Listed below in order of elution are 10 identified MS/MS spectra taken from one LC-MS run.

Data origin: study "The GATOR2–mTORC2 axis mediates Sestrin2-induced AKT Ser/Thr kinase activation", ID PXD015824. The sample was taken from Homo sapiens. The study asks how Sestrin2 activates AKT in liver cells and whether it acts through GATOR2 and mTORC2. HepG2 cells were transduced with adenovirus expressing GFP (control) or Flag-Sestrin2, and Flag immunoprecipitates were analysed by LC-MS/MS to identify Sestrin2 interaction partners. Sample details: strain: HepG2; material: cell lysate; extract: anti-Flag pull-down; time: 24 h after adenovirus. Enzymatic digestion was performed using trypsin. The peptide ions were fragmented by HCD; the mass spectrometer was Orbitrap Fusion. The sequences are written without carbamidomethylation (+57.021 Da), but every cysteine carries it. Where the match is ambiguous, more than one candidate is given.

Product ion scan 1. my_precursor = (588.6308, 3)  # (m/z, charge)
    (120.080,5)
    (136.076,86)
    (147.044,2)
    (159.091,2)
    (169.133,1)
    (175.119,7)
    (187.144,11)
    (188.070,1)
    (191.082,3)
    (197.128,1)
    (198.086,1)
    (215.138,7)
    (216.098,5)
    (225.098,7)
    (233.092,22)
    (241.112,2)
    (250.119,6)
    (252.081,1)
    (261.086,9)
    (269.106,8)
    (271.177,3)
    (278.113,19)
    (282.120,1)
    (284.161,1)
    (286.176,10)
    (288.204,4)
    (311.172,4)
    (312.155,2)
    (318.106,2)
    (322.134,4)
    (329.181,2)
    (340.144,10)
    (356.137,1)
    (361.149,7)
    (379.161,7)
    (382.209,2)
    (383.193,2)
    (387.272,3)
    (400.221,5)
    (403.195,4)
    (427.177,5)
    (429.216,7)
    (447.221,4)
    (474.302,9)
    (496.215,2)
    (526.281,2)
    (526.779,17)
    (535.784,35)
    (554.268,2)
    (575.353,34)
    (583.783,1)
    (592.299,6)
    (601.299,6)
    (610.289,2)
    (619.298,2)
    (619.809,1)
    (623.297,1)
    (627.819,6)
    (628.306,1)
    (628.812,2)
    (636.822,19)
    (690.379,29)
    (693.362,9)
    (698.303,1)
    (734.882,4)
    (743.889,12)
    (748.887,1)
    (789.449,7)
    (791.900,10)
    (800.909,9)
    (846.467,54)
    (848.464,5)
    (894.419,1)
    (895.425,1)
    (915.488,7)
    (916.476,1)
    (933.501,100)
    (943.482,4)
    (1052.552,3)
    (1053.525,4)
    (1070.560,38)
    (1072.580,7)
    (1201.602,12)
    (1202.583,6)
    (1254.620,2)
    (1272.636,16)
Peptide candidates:
* YNTIAMHSGVDTSVLR, 0.99
Modifications: none; Cleavages seen: 15 of 15
Labelled peaks: 175.12 (y1) | 288.20 (y2) | 387.27 (y3) | 474.30 (y4) | 575.35 (y5) | 690.38 (y6) | 789.45 (y7) | 846.47 (y8) | 933.50 (y9) | 1070.56 (y10) | 535.78 (y10(2+)) | 1201.60 (y11) | 601.30 (y11(2+)) | 1272.64 (y12) | 636.82 (y12(2+)) | 693.36 (y13(2+)) | 743.89 (y14(2+)) | 800.91 (y15(2+)) | 278.11 (b2) | 379.16 (b3) | 271.18 (y2-NH3) | 915.49 (y9-H2O) | 916.48 (y9-NH3) | 1052.55 (y10-H2O) | 1053.53 (y10-NH3) | 526.78 (y10-H2O(2+)) | 592.30 (y11-H2O(2+)) | 1254.62 (y12-H2O) | 627.82 (y12-H2O(2+)) | 628.31 (y12-NH3(2+)) | 734.88 (y14-H2O(2+)) | 791.90 (y15-H2O(2+)) | 261.09 (b2-NH3) | 361.15 (b3-H2O) | 250.12 (a2) | 187.14 (internal TI-CO) | 197.13 (internal TI-H2O) | 198.09 (internal NT-H2O) | 215.14 (internal TI) | 216.10 (internal NT) | 225.10 (internal HS) | 241.11 (internal MH-CO) | 269.11 (internal MH) | 282.12 (internal HSG) | 286.18 (internal TIA) | 311.17 (internal NTI-H2O) | 329.18 (internal NTI) | 340.14 (internal AMH) | 356.14 (internal MHS) | 400.22 (internal NTIA) | 427.18 (internal AMHS) | 136.08 (imm Y) | 628.81 (y12-NH3(2+) M+1)

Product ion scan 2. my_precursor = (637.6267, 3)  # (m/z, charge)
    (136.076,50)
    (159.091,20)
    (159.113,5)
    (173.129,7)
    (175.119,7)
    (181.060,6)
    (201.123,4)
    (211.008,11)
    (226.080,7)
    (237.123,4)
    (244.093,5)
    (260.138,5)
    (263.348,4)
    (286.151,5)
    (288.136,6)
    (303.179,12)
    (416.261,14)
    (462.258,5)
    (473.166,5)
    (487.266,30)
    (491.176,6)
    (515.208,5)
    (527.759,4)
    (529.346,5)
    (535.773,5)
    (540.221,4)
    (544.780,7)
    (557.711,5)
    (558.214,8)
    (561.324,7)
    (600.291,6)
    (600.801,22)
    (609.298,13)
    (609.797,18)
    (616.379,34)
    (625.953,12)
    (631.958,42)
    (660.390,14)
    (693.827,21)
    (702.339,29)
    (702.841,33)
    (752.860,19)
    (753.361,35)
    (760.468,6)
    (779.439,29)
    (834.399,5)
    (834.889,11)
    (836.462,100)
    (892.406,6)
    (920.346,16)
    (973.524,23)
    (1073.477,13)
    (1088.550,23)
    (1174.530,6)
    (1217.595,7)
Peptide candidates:
* QDYTWEDHGYSLIQR, 0.99
Modifications: none; Cleavages seen: 13 of 14
Labelled peaks: 175.12 (y1) | 303.18 (y2) | 416.26 (y3) | 529.35 (y4) | 616.38 (y5) | 779.44 (y6) | 836.46 (y7) | 973.52 (y8) | 487.27 (y8(2+)) | 1088.55 (y9) | 544.78 (y9(2+)) | 1217.60 (y10) | 609.30 (y10(2+)) | 702.34 (y11(2+)) | 752.86 (y12(2+)) | 834.40 (y13(2+)) | 244.09 (b2) | 286.15 (y2-NH3) | 535.77 (y9-H2O(2+)) | 600.29 (y10-H2O(2+)) | 693.83 (y11-NH3(2+)) | 226.08 (b2-H2O) | 491.18 (b4-NH3) | 920.35 (b7-H2O) | 557.71 (b9-H2O(2+)) | 558.21 (b9-NH3(2+)) | 631.96 (precursor-NH3(3+)) | 173.13 (internal SL-CO) | 201.12 (internal SL) | 260.14 (internal TW-CO) | 288.14 (internal TW) | 136.08 (imm Y) | 159.09 (imm W) | 609.80 (y10(2+) M+1) | 702.84 (y11(2+) M+1)

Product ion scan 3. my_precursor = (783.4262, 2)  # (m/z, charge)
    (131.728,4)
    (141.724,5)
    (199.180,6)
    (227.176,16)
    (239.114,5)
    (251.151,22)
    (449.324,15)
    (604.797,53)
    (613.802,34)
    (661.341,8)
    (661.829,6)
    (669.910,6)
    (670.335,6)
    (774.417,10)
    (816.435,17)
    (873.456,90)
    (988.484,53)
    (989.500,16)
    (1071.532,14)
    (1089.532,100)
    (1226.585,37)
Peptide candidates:
* LLLHTDGPLASSWR, 0.90
Modifications: none; Cleavages seen: 6 of 13
Labelled peaks: 816.44 (y7) | 873.46 (y8) | 988.48 (y9) | 1089.53 (y10) | 1226.59 (y11) | 613.80 (y11(2+)) | 670.34 (y12(2+)) | 227.18 (b2) | 1071.53 (y10-H2O) | 604.80 (y11-H2O(2+)) | 661.34 (y12-H2O(2+)) | 661.83 (y12-NH3(2+)) | 199.18 (a2) | 774.42 (precursor-H2O(2+)) | 239.11 (internal HT) | 251.15 (internal LH)

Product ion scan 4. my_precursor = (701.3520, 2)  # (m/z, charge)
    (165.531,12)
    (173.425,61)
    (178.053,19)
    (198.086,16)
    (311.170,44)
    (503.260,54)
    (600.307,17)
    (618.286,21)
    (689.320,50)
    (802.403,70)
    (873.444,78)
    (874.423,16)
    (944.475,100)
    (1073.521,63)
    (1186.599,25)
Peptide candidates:
* ANLETAIADAEQR, 0.90
Modifications: none; Cleavages seen: 5 of 12
Labelled peaks: 503.26 (y4) | 618.29 (y5) | 689.32 (y6) | 802.40 (y7) | 873.44 (y8) | 600.31 (b6)

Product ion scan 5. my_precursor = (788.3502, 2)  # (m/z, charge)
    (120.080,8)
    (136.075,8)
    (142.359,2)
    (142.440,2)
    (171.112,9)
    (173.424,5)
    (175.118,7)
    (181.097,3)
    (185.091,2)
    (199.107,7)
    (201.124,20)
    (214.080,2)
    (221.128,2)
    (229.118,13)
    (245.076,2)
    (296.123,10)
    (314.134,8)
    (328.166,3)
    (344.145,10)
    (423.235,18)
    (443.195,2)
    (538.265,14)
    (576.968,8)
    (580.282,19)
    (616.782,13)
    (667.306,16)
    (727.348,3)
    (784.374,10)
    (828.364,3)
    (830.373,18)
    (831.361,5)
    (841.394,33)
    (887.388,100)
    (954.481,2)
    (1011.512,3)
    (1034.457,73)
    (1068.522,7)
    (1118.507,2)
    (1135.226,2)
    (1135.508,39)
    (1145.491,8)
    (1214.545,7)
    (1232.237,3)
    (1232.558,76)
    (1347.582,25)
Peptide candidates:
* VEDPTFGYEDFTR, 0.99
Modifications: none; Cleavages seen: 10 of 12
Labelled peaks: 175.12 (y1) | 423.24 (y3) | 538.27 (y4) | 667.31 (y5) | 830.37 (y6) | 887.39 (y7) | 1034.46 (y8) | 1135.51 (y9) | 1232.56 (y10) | 616.78 (y10(2+)) | 1347.58 (y11) | 229.12 (b2) | 344.15 (b3) | 1214.55 (y10-H2O) | 201.12 (a2) | 171.11 (internal PT-CO) | 181.10 (internal PT-H2O) | 199.11 (internal PT) | 245.08 (internal ED) | 296.12 (internal DPT-H2O) | 314.13 (internal DPT) | 120.08 (imm F) | 136.08 (imm Y)

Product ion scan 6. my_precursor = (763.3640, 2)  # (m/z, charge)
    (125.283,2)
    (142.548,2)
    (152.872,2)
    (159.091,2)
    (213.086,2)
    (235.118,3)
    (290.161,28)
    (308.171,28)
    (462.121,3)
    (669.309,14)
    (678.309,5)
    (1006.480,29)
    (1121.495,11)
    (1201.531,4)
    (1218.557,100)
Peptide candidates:
* GLHPDYFTSFWR, 0.90
Modifications: none; Cleavages seen: 4 of 11
Labelled peaks: 1006.48 (y7) | 1121.50 (y8) | 1218.56 (y9) | 678.31 (y10(2+)) | 308.17 (b3) | 1201.53 (y9-NH3) | 669.31 (y10-H2O(2+)) | 290.16 (b3-H2O) | 213.09 (internal PD) | 235.12 (internal HP) | 159.09 (imm W)

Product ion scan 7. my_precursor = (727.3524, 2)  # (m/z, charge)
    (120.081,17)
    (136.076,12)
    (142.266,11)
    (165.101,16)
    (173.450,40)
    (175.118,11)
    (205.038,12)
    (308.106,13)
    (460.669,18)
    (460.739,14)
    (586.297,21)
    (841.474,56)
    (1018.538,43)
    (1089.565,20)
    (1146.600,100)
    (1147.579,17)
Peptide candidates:
* FCGAGYLVYFTR, 0.90
Modifications: only the fixed ones; Cleavages seen: 5 of 11
Labelled peaks: 175.12 (y1) | 586.30 (y4) | 1018.54 (y8) | 1089.57 (y9) | 1146.60 (y10) | 308.11 (b2) | 120.08 (imm F) | 136.08 (imm Y)

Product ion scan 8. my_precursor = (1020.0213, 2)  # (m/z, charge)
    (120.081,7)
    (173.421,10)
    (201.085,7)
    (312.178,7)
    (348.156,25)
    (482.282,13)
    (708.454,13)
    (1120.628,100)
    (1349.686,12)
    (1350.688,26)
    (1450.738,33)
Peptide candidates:
* AEFLQTGGDPEWLLGLHR, 0.90
Modifications: none; Cleavages seen: 8 of 17
Labelled peaks: 312.18 (y2) | 482.28 (y4) | 708.45 (y6) | 1120.63 (y9) | 1349.69 (y12) | 1450.74 (y13) | 201.09 (b2) | 348.16 (b3) | 120.08 (imm F)

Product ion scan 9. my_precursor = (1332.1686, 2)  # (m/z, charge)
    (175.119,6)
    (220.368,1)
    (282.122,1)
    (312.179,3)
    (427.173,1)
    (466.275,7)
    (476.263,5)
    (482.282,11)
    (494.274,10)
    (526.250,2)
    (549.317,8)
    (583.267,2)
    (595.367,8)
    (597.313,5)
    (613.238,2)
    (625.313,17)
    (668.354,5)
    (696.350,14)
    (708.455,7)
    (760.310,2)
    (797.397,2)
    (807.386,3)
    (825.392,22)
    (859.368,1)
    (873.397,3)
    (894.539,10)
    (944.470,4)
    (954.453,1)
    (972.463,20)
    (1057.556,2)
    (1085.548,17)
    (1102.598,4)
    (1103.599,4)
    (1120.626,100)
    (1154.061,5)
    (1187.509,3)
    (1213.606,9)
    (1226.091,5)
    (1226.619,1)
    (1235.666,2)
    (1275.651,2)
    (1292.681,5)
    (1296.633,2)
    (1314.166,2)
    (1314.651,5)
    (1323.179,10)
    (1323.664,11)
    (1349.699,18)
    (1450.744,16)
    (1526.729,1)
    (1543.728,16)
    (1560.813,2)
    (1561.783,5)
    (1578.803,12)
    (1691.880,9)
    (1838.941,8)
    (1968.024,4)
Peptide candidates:
* LVGSHMAEFLQTGGDPEWLLGLHR, 0.99
Modifications: none; Cleavages seen: 20 of 23
Labelled peaks: 175.12 (y1) | 312.18 (y2) | 482.28 (y4) | 595.37 (y5) | 708.46 (y6) | 894.54 (y7) | 1120.63 (y9) | 1235.67 (y10) | 1292.68 (y11) | 1349.70 (y12) | 1450.74 (y13) | 1578.80 (y14) | 1691.88 (y15) | 1838.94 (y16) | 1968.02 (y17) | 1154.06 (y20(2+)) | 1226.09 (y22(2+)) | 1275.65 (y23(2+)) | 494.27 (b5) | 625.31 (b6) | 696.35 (b7) | 825.39 (b8) | 972.46 (b9) | 1085.55 (b10) | 1213.61 (b11) | 1314.65 (b12) | 1543.73 (b15) | 1103.60 (y9-NH3) | 1560.81 (y14-H2O) | 1561.78 (y14-NH3) | 476.26 (b5-H2O) | 807.39 (b8-H2O) | 954.45 (b9-H2O) | 1296.63 (b12-H2O) | 466.28 (a5) | 668.35 (a7) | 797.40 (a8) | 944.47 (a9) | 1057.56 (a10) | 1323.18 (precursor-H2O(2+)) | 1323.66 (precursor-NH3(2+)) | 282.12 (internal GSH)

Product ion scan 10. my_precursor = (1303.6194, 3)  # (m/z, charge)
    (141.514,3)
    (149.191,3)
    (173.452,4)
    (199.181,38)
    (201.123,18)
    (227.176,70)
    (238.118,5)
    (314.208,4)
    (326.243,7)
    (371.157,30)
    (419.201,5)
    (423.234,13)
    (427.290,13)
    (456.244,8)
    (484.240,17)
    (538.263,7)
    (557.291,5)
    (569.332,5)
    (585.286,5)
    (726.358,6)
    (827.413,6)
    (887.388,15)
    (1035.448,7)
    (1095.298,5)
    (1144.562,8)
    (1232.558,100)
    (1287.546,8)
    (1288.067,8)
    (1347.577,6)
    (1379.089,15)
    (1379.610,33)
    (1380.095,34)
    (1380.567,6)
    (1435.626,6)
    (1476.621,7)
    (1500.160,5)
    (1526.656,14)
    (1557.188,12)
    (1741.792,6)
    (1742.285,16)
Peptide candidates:
* LLVTPSADILEPSPHPDMLCFVEDPTFGYEDFTR, 0.90
Modifications: only the fixed ones; Cleavages seen: 11 of 33
Labelled peaks: 423.23 (y3) | 538.26 (y4) | 887.39 (y7) | 1232.56 (y10) | 1347.58 (y11) | 1476.62 (y12) | 1379.09 (y23(2+)) | 1500.16 (y25(2+)) | 1741.79 (y30(2+)) | 227.18 (b2) | 326.24 (b3) | 427.29 (b4) | 199.18 (a2) | 201.12 (internal VT) | 314.21 (internal LVT) | 371.16 (internal PSAD) | 419.20 (internal PSPH) | 484.24 (internal PSADI) | 1742.29 (y30(2+) M+1)